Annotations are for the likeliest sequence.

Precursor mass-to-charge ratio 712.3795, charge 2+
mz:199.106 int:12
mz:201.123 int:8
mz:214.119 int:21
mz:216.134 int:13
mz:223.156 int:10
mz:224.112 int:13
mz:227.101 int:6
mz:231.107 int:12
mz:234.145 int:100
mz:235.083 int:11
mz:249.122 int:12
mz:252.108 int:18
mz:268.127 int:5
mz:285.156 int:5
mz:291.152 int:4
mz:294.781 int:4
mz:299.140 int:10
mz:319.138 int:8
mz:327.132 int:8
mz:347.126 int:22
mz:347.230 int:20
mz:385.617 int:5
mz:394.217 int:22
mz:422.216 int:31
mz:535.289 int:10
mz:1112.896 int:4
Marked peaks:
ion	m/z
internal-LS	201.123
internal-VN	214.119
y2-H2O	216.134
y2	234.145
internal-NH	252.108
b3-NH3	268.127
b3	285.156
y3	347.230
b4	422.216
Proposed peptides:
  AVNHIDDIAGALSK (80%)
Measured neutral mass: 1422.744 Da

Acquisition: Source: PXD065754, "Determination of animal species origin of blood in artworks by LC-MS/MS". Experimental condition: extract: tryptic peptide digest. Protease used: trypsin. The experiment used timsTOF HT as its mass spectrometer.